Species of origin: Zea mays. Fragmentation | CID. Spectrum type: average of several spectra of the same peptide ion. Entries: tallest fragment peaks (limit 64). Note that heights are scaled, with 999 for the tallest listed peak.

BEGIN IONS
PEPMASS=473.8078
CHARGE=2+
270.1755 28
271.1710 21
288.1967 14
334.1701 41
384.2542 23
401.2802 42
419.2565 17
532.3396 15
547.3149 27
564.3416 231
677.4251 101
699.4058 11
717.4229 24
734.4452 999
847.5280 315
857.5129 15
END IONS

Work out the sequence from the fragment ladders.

The precursor sits at m/z 473.8078 with charge 2+, so the neutral mass is 945.601 Da.

Starting from water plus a proton (19.018), the y series reads from the C-terminus:
y2 288.1967: +269.1789 = maybe L/I + R; order not shown
y3 401.2802: +113.0835 = L/I
y4 564.3416: +163.0614 = Y
y5 677.4251: +113.0835 = L/I
y6 734.4452: +57.0201 = G
y7 847.5280: +113.0828 = L/I
Going from the last y ion to the whole peptide (MH+): 99.08 = V

Combined: VLGLYL<gap 269.1789>. These steps give only the mass of each gap. I and L are not distinguished.

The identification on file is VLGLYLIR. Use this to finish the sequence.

IR weighs 269.185, for the gap of 269.1789.
Peptide mass: 945.601 Da (calculated).

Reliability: 99%
Fragment assignments: 288.1967 y2, 401.2802 y3, 564.3416 y4, 677.4251 y5, 734.4452 y6, 847.5280 y7, 270.1755 b3, 271.1710 y2-NH3, 384.2542 y3-NH3, 547.3149 y4-NH3, 717.4229 y6-NH3, 334.1701 internal GLY